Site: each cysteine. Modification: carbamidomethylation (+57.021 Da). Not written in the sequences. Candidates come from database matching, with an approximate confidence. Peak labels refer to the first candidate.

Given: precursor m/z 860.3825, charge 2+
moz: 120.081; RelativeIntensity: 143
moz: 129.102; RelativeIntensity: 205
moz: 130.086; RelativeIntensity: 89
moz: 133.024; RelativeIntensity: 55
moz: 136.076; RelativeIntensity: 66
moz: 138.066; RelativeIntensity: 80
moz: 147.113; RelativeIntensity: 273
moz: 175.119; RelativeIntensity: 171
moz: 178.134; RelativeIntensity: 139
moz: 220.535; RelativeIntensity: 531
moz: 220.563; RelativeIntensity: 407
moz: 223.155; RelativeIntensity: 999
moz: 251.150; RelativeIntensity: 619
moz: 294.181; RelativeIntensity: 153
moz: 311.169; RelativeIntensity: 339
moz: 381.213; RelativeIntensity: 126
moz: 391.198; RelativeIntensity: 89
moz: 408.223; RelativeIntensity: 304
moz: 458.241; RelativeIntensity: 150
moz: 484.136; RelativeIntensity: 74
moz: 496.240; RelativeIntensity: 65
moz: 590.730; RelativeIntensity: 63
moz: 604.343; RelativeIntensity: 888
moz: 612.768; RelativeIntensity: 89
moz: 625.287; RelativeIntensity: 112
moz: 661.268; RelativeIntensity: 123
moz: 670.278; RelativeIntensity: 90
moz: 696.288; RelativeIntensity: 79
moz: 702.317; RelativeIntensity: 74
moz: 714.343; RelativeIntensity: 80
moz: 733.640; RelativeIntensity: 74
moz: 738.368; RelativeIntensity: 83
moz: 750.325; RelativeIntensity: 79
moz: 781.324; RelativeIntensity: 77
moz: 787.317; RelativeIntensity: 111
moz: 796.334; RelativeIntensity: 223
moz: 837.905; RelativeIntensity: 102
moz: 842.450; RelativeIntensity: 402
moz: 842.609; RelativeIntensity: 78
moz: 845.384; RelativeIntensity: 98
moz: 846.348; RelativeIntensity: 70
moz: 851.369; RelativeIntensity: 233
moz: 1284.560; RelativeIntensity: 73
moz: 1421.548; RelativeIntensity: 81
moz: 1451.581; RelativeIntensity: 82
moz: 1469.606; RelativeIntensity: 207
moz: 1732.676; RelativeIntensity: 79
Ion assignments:
147.113,y1 +K
294.181,y2 +F
381.213,y3 +S
496.240,y4 +D
625.287,y5 +E
738.368,y6 +I
1469.606,y12
251.150,b2 +HI
612.768,b10(2+)
670.278,b11(2+) +D
129.102,y1-18
130.086,y1-17
661.268,b11-18(2+)
223.155,a2
851.369,precursor-18(2+)
120.081,imm F
136.076,imm Y
Hits:
- HISSNEYIIEDSFK with a calcium ion in place of two protons (+37.947 Da); the site is not settled, strong, 90%
Source protein: Merozoite surface protein 1 (MSP1, Q8I0U8)
Measured neutral mass: 1718.750 Da

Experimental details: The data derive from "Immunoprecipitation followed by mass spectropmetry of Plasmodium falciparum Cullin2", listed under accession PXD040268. The biological material was derived from Plasmodium falciparum 3D7. Recorded for this sample: material: asexual blood-stage parasites (saponin-isolated); genotype: PfCullin-2-cDDHA knock-in (HA-tagged); treatment: bait PfCullin-2-HA; extract: anti-HA immunoprecipitate. Proteolysis: trypsin. Instrument used: Q Exactive HF. Fragmentation used: HCD.